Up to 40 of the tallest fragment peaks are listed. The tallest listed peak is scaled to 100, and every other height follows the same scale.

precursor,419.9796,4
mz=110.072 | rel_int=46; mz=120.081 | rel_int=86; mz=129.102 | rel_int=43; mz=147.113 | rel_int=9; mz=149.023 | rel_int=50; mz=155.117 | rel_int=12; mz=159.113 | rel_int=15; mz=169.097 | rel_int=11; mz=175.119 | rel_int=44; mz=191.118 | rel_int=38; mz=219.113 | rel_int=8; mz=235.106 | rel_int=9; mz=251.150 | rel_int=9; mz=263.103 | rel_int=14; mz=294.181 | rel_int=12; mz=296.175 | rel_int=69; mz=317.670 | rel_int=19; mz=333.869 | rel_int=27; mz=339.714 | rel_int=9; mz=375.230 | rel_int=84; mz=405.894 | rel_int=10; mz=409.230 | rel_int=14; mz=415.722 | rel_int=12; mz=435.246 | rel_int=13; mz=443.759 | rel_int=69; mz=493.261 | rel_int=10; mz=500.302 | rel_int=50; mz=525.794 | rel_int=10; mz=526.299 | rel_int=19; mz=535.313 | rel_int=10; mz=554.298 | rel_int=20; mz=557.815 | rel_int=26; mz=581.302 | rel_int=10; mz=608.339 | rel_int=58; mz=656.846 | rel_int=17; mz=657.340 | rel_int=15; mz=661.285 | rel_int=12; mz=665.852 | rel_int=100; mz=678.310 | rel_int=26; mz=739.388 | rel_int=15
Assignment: KAFDTDIHALRPHR
Reliability: confident
Other contenders: none
PTMs: none
Error: -0.8 ppm
Backbone bonds with an ion: 10 of 13
Protein match: Histidine ammonia-lyase (HAL, P42357)
Protein's organism: Homo sapiens
Measured neutral mass: 1675.889 Da
Order taken from the database: K1-A2, L10-R11, P12-H13
Ion assignments:
665.852	y(11)^2
120.081	immonium F
375.230	y(6)^2
296.175	y(7)^3
443.759	y(7)^2
608.339	y(10)^2
500.302	y(8)^2
110.072	immonium H
175.119	y(1)
191.118	AF-CO internal
333.869	y(8)^3
557.815	y(9)^2
678.310	b(6)
656.846	y(11)-H2O^2
739.388	y(12)^2
657.340	y(11)-NH3^2
263.103	FD internal
409.230	y(3)
435.246	y(7)-NH3^2
415.722	prec-NH3^4
661.285	b(6)-NH3
493.261	y(12)^3
405.894	y(10)^3
251.150	IH internal
339.714	y(5)^2
235.106	FD-CO internal
219.113	AF internal

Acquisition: The biological source of the sample is Homo sapiens. Peptide fragmentation: HCD.